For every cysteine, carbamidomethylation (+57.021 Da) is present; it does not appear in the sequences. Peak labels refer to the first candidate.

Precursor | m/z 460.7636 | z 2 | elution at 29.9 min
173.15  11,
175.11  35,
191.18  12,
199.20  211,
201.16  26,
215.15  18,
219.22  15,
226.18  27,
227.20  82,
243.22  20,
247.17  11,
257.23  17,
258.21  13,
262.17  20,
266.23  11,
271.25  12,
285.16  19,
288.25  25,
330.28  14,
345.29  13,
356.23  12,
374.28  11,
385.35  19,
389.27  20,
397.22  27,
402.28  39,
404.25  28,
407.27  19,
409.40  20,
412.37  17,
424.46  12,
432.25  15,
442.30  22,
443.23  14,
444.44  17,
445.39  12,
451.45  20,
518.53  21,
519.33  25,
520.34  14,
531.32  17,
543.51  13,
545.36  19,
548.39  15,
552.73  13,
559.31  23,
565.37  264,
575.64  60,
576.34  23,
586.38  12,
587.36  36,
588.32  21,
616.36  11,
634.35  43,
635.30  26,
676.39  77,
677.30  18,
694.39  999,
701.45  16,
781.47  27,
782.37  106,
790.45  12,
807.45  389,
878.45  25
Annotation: 175.11 [y(1)], 199.20 [a(2)], 227.20 [b(2)], 288.25 [y(2)], 402.28 [y(3)], 404.25 [y(6)++], 519.33 [b(4)], 565.37 [y(4)], 676.39 [y(5)-H2O], 677.30 [y(5)-H2O isotope], 694.39 [y(5)], 807.45 [y(6)]
Candidate: LLEYNLR
Confidence in the match: secure, 99%
Modifications: none; Precursor mass error: -0.1 ppm; Matched intensity: 67%; Backbone bonds with an ion: 6 of 6; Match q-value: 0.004

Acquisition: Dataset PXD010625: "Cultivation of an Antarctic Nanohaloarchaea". Conditions of this sample: run type: fraction series; organism: Candidatus Nanohaloarchaeum antarcticus with Halorubrum lacusprofundi (enrichment co-culture); material: cells (whole cell protein extract); extract: SDS-PAGE gel slice, in-gel trypsin digest; fraction: gel slice 95-175 kDa. Proteolytic enzyme: trypsin. The measurements were made on Orbitrap Fusion Lumos. Fragment masses are of low resolution, good to about 0.5 m/z.